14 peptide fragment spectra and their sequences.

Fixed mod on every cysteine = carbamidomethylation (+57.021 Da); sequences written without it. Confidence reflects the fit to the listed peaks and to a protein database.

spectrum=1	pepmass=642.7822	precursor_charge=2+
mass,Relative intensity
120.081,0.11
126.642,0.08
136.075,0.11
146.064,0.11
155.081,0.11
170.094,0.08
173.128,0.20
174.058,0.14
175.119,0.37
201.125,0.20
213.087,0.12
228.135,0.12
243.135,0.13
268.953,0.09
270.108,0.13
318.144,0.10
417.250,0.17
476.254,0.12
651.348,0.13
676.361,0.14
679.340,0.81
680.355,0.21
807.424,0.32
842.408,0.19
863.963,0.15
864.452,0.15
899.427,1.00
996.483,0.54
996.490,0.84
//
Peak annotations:
175.12: y1 +R
417.25: y3 +IE
679.34: y5 +FD
842.41: y6 +Y
899.43: y7 +G
996.48: y8 +P
174.06: b1 +[Acetyl]-M
146.06: a1
155.08: int(PG)
213.09: int(DP)
243.14: int(IE)
270.11: int(DPG)
318.14: int(PGY)
120.08: imm F
136.08: imm Y
Peptide call: [Acetyl]-MDPGYFDIER (confidence 0.99)
Modifications: acetylation on the N-terminus; Chemical formula: C57H81N13O19S; Observed mass: 1283.550 Da; Residues the ladder does not order: F6-D7, I8-E9

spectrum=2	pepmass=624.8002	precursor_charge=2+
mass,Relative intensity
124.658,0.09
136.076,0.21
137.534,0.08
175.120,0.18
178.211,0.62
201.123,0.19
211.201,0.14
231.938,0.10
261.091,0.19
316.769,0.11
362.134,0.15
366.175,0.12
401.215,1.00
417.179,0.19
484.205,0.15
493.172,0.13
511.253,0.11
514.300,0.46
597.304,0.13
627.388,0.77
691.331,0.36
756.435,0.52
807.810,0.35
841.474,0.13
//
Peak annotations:
175.12: y1 +R
401.22: y3 +PE
514.30: y4 +L
627.39: y5 +L
756.44: y6 +E
362.13: b3 +[Gln->pyro-Glu]-QSY
493.17: b4 +M
261.09: int(ME)
136.08: imm Y
Peptide call: [Gln->pyro-Glu]-QSYMELLPER (confidence 0.99)
Modifications: cyclisation to pyroglutamate on the N-terminus; Chemical formula: C55H85N13O18S; Observed mass: 1247.586 Da; Residues the ladder does not order: Q1-Y3, P8-E9

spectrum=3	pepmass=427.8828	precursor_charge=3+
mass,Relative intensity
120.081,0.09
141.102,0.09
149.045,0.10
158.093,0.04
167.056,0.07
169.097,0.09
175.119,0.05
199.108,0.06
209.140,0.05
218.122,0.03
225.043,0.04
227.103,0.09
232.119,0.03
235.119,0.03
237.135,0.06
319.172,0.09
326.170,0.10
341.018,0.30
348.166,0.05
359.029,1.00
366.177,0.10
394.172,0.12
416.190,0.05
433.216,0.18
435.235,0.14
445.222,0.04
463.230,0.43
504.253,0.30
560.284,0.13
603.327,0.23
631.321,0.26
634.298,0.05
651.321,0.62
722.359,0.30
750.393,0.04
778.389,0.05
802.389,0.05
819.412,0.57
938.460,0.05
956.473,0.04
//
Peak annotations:
175.12: y1 +R
319.17: y3 +SG
433.22: y4 +N
504.25: y5 +A
651.32: y6 +F
722.36: y7 +A
819.41: y8 +P
956.47: y9 +H
227.10: b2 +PE
326.17: b3 +V
463.23: b4 +H
232.12: b4++
560.28: b5 +P
631.32: b6 +A
778.39: b7 +F
158.09: y1-NH3
416.19: y4-NH3
634.30: y6-NH3
802.39: y8-NH3
938.46: y9-H2O
445.22: b4-H2O
199.11: a2
435.24: a4
603.33: a6
750.39: a7
141.10: int(PA-CO)
169.10: int(PA)
209.14: int(VH-CO)
235.12: int(HP)
237.14: int(VH)
348.17: int(EVH-H2O)
366.18: int(EVH)
120.08: imm F
Peptide call: PEVHPAFANSGR (confidence 0.99)
Modifications: none; Chemical formula: C56H84N18O17; Source protein: Gelsolin-like isoform X1 (LOC113509025, A0A7E5X4C7); Observed mass: 1280.627 Da; Residues the ladder does not order: P1-E2, S10-G11

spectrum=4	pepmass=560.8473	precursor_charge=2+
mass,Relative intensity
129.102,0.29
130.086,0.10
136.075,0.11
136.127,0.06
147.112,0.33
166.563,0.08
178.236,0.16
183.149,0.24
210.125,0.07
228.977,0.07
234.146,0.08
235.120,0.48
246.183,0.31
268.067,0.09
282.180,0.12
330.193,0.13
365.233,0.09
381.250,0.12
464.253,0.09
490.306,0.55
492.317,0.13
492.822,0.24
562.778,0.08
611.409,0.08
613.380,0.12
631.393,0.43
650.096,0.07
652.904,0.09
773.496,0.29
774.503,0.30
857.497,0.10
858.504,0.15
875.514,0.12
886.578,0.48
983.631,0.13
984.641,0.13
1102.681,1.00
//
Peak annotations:
147.11: y1 +K
246.18: y2 +V
490.31: y4 +PF
773.50: y7 +AVL
886.58: y8 +L
983.63: y9 +P
492.32: y9++
235.12: b2 +HP
631.39: b6
875.51: b8 +PF
129.10: y1-H2O
130.09: y1-NH3
330.19: b3-H2O
613.38: b6-H2O
857.50: b8-H2O
282.18: int(PLA)
381.25: int(PLAV)
984.64: y9 isotope
Peptide call: HPLAVLPFVK (confidence 0.99)
Modifications: none; Chemical formula: C56H89N13O11; Observed mass: 1119.680 Da; Residues the ladder does not order: A4-L6, P7-F8

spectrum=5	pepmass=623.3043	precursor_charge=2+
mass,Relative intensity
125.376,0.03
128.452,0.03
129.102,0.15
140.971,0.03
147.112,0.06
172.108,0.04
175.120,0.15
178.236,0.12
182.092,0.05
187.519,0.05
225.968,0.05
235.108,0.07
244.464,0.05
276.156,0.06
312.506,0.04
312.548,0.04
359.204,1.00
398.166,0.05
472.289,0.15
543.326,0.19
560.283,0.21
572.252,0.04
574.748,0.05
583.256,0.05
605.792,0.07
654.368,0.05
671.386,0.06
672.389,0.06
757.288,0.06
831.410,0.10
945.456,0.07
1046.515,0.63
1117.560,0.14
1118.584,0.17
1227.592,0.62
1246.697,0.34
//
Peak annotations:
175.12: y1 +R
359.20: y3 +PS
472.29: y4 +I
543.33: y5 +A
671.39: y6 +Q
831.41: y7 +C
945.46: y8 +N
1046.52: y9 +T
1117.56: y10 +A
654.37: y6-NH3
182.09: b2-H2O
398.17: b4-NH3
757.29: b7-NH3
172.11: a2
Peptide call: QATNCQAIPSR (confidence 0.99)
Modifications: only the fixed ones; Chemical formula: C49H84N18O18S; Observed mass: 1244.594 Da; Residues the ladder does not order: P9-S10

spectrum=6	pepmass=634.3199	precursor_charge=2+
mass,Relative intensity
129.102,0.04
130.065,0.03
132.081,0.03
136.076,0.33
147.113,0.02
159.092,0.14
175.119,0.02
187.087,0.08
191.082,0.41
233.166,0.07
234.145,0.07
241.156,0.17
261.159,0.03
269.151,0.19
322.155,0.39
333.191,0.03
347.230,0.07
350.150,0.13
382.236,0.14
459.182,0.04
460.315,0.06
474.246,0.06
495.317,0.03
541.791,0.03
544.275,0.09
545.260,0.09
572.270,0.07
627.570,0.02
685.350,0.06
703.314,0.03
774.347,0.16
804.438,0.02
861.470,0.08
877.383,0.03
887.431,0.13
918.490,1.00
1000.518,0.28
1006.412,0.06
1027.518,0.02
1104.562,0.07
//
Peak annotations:
147.11: y1 +K
234.15: y2 +S
347.23: y3 +I
460.32: y4 +I
804.44: y7 +SEQ
861.47: y8 +G
918.49: y9 +G
1104.56: y10 +W
350.15: b2 +YW
129.10: y1-H2O
544.28: y10-NH3++
322.16: a2
136.08: imm Y
159.09: imm W
Peptide call: YWGGSEQIISK (confidence 0.99)
Modifications: none; Chemical formula: C58H86N14O18; Source protein: Exportin-7-B isoform X1 (LOC113505558, A0A7E5WTJ2); Observed mass: 1266.625 Da; Residues the ladder does not order: S5-Q7

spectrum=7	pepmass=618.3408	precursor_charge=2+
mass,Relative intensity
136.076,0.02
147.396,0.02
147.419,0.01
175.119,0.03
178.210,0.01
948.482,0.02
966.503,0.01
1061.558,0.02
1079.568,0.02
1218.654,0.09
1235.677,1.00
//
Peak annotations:
175.12: y1 +R
966.50: y8
1079.57: y9 +L
948.48: b8
1061.56: b9 +I
1235.68: p
136.08: imm Y
Peptide call: RLVAEESYIR (confidence 0.90)
Modifications: none; Chemical formula: C54H90N16O17; Source protein: Uncharacterized protein LOC113494853 isoform X1 (LOC113494853, A0A7E5VLK9); Observed mass: 1234.667 Da; Residues the ladder does not order: V3-Y8

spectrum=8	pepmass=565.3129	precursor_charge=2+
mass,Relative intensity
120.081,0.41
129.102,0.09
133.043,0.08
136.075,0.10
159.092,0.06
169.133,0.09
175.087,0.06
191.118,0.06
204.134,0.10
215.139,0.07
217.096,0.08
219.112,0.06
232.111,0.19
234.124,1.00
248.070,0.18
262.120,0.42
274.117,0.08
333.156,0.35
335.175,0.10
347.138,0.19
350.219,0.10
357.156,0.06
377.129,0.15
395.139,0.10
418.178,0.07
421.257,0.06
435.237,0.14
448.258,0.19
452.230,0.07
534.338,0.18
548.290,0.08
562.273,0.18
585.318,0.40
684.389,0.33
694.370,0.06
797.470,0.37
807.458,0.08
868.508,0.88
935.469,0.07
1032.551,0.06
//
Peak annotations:
204.13: y2 +GK
335.18: y3 +M
448.26: y4 +L
585.32: y5 +H
684.39: y6 +V
797.47: y7 +I
868.51: y8 +A
262.12: b2 +NF
333.16: b3 +A
129.10: y1-H2O
234.12: a2
191.12: int(FA-CO)
219.11: int(FA)
350.22: int(IVH)
421.26: int(AIVH)
120.08: imm F
Peptide call: NFAIVHLMGK (confidence 0.99)
Modifications: none; Chemical formula: C52H84N14O12S; Source protein: Large ribosomal subunit protein bL21m (LOC113504447, A0A7E5WQB1); Observed mass: 1128.611 Da; Residues the ladder does not order: N1-F2, G9-K10

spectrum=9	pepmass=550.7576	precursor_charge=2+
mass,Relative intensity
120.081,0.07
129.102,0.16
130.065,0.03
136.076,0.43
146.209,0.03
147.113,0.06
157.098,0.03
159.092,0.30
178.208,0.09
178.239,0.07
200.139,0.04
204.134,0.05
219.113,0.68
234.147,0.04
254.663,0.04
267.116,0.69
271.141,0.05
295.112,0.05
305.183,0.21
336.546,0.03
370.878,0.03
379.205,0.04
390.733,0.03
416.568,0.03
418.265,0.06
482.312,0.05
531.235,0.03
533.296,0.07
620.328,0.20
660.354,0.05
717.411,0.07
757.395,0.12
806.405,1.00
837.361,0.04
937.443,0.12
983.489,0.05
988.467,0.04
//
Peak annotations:
147.11: y1 +K
204.13: y2 +G
305.18: y3 +T
418.27: y4 +I
533.30: y5 +D
620.33: y6 +S
806.41: y7 +W
937.44: y8 +M
295.11: b2 +YM
129.10: y1-H2O
267.12: a2
136.08: imm Y
159.09: imm W
Peptide call: YMWSDITGK (confidence 0.99)
Modifications: none; Chemical formula: C50H73N11O15S; Observed mass: 1099.501 Da; Residues the ladder does not order: none

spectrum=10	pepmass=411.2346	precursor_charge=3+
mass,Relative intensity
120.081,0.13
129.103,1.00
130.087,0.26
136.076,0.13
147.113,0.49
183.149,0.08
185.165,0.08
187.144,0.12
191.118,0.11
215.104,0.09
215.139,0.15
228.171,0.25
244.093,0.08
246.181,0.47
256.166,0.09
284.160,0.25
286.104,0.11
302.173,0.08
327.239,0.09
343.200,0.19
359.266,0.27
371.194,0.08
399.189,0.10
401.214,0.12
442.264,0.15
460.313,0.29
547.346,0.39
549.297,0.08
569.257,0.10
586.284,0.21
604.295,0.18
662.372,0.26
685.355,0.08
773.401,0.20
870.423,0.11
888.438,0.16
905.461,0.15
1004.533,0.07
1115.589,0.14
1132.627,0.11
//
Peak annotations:
147.11: y1 +K
246.18: y2 +V
359.27: y3 +L
460.31: y4 +T
547.35: y5 +S
662.37: y6 +D
905.46: y8 +DQ
1004.53: y9 +V
1132.63: y10 +K
228.17: b2 +VK
327.24: b3 +V
442.26: b4 +D
685.36: b6 +QD
129.10: y1-H2O
130.09: y1-NH3
773.40: y7-NH3
888.44: y8-NH3
1115.59: y10-NH3
187.14: int(TL-CO)
215.10: int(VD)
215.14: int(TL)
244.09: int(DQ)
284.16: int(STL-H2O)
302.17: int(STL)
343.20: int(KVD)
Peptide call: VKVDQDSTLVK (confidence 0.99)
Modifications: none; Chemical formula: C53H94N14O19; Source protein: 26S proteasome non-ATPase regulatory subunit 10-like (LOC113491982, A0A7E5V9R7); Observed mass: 1230.682 Da; Residues the ladder does not order: none

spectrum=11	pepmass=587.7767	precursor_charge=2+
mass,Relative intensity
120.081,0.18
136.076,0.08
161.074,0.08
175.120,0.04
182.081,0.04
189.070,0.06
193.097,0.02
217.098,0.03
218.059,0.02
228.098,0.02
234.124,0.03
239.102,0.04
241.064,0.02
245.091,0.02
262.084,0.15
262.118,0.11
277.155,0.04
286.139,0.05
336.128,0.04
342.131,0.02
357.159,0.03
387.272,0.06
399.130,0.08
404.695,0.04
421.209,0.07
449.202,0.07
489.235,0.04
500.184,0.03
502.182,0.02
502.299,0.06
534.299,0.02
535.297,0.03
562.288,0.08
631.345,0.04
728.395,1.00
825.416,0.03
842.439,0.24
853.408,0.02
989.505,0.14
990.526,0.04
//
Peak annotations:
182.08: y1 +Y
239.10: y2 +G
399.13: y3 +C
500.18: y4 +T
286.14: b3 +LGD
449.20: b4 +Y
562.29: b5 +L
421.21: a4
136.08: imm Y
Peptide call: LGDYLITCGY (confidence 0.90)
Modifications: only the fixed ones; Chemical formula: C53H79N11O17S; Observed mass: 1173.539 Da; Residues the ladder does not order: L1-D3

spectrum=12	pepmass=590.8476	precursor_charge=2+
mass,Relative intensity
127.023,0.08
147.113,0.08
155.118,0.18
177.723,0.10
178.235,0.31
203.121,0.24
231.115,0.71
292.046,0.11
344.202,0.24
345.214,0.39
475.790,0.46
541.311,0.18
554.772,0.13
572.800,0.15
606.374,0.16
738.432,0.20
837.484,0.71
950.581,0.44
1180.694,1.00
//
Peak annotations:
147.11: y1 +K
345.21: y3 +PT
738.43: y6 +QHK
837.48: y7 +V
950.58: y8 +I
475.79: y8++
541.31: y9++ +M
231.12: b2 +VM
344.20: b3 +I
203.12: a2
1180.69: p
Peptide call: VMIVQHKPTK (confidence 0.99)
Modifications: none; Chemical formula: C53H93N15O13S; Source protein: cAMP-dependent protein kinase (LOC118276269, A0A9R0EQG0); Observed mass: 1179.681 Da; Residues the ladder does not order: Q5-K7, P8-T9

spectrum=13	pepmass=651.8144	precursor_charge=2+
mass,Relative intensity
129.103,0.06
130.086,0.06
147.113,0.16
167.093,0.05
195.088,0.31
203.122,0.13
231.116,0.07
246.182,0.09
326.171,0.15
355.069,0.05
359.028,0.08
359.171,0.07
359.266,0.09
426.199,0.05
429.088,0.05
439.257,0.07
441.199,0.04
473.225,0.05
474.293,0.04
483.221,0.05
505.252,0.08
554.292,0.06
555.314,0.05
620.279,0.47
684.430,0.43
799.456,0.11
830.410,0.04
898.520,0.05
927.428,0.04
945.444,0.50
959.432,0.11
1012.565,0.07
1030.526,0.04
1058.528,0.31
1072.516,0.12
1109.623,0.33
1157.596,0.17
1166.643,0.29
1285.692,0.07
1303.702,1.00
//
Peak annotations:
147.11: y1 +K
554.29: y4 +PYF
959.43: y8
1072.52: y9 +L
231.12: b2 +MV
129.10: y1-H2O
130.09: y1-NH3
203.12: a2
Peptide call: MVLSACSPYFK (confidence 0.90)
Modifications: only the fixed ones; Chemical formula: C59H91N13O16S2; Observed mass: 1301.614 Da; Residues the ladder does not order: M1-V2, S4-S7, P8-F10

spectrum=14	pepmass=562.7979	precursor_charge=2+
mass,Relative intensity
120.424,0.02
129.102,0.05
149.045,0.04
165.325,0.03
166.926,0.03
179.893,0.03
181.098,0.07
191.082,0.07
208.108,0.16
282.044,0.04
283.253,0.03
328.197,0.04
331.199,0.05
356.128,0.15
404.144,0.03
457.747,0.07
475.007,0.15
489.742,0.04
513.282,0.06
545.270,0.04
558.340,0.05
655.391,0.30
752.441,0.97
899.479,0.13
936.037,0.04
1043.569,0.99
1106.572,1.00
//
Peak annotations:
558.34: y5
655.39: y6 +P
328.20: y6++
752.44: y7 +P
899.48: y8 +M[Oxidation]
489.74: b9++
129.10: y1-H2O
208.11: b2-H2O
356.13: b3-NH3
Peptide call: QPM[Oxidation]PPGTRPK (confidence 0.99)
Modifications: oxidation on M3; Chemical formula: C48H81N15O14S; Observed mass: 1123.581 Da; Residues the ladder does not order: Q1-P2, G6-P9

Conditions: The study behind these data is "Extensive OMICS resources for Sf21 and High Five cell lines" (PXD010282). Species in the dataset: Spodoptera frugiperda and Trichoplusia ni. enzyme=trypsin. Processing: isotope clusters collapsed and converted to charge 1; other peaks left as measured.